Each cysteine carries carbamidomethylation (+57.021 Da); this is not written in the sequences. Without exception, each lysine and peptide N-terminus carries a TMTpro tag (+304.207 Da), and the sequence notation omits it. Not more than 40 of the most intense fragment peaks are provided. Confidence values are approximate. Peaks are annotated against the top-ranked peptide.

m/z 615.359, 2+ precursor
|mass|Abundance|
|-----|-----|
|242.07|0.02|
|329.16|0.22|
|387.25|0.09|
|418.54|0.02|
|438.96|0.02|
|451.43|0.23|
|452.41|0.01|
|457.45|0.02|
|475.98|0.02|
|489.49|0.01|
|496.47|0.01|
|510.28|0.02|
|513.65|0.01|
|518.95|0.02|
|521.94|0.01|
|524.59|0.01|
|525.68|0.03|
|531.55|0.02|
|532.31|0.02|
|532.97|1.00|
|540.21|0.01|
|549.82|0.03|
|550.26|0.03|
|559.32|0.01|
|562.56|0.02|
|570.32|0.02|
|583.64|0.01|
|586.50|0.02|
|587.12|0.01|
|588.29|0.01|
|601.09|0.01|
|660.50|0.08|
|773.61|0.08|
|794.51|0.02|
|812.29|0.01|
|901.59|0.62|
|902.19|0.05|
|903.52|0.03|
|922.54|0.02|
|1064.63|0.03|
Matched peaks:
329.16 → y2
457.45 → y3
531.55 → b2
660.50 → b3
773.61 → b4
901.59 → b5
1064.63 → b6
Peptide: LLELQYF [99%]
Molecular formula: C54[13C]7H93N9[15N]2O15
Explained intensity: 37%
From protein: Golgi apparatus protein 1 (Glg1, Q61543)
Taxon: Mus musculus

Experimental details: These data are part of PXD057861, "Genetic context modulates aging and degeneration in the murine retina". Species of origin: Mus musculus. Conditions of this sample: material: retina; mixed conditions: nine mouse strains at 4, 12 and 18 months, both sexes, plus pooled carrier channel. The proteins were cleaved with trypsin. Mass spectrometer: Orbitrap Eclipse. Fragmentation method: CID. Fragment masses are of low resolution, good to about 0.5 m/z.